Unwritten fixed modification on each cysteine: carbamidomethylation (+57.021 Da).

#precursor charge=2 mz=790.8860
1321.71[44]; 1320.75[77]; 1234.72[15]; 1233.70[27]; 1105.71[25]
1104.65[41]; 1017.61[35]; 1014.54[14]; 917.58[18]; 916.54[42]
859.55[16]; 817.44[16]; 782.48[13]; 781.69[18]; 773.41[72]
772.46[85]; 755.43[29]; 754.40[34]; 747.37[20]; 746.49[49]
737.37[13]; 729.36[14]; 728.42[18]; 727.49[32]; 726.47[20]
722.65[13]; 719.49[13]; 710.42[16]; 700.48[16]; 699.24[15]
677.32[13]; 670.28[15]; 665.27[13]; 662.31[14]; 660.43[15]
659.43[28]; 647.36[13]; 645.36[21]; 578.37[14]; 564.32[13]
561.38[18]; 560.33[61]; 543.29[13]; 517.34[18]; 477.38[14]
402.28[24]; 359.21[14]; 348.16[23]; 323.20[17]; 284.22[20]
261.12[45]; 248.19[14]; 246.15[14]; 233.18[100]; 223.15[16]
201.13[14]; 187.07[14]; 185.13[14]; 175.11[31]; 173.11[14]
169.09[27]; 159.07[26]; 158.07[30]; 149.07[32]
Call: M(+15.99)ISESTGLTQDQVR
How sure: confident
Other contenders: none in contention
Mods: oxidation on M1
Theoretical neutral mass: 1579.7512 Da
Precursor error: +4.0 ppm
Intensity explained: 45%
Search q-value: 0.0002
From protein: DNA-directed DNA polymerase (Tb11.02.0770, Q386I5)
Residues: 1425-1438
Protein's organism: Trypanosoma brucei
Ion assignments:
- y_1, 175.11
- y_3, 402.28
- y_4, 517.34
- y_5, 645.36
- y_6, 746.49
- y_7, 859.55
- y_8, 916.54
- y_9, 1017.61
- y_10, 1104.65
- y_11, 1233.70
- y_12, 1320.75
- b_2, 261.12
- b_3, 348.16
- b_4, 477.38
- b_5, 564.32
- b_6, 665.27
- b_6-H2O, 647.36
- b_8-H2O, 817.44
- a_2, 233.18
- y_6 isotope, 747.37
- y_8 isotope, 917.58
- y_10 isotope, 1105.71
- y_11 isotope, 1234.72
- y_12 isotope, 1321.71

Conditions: Sampled organism(s): Trypanosoma brucei. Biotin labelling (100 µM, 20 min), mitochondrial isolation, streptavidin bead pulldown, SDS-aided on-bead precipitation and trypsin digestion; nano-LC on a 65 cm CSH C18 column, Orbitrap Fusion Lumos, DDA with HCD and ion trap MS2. Protease used: trypsin. Acquired on Orbitrap Fusion Lumos with HCD. Low-resolution MS/MS; allow 0.5 m/z on fragment masses.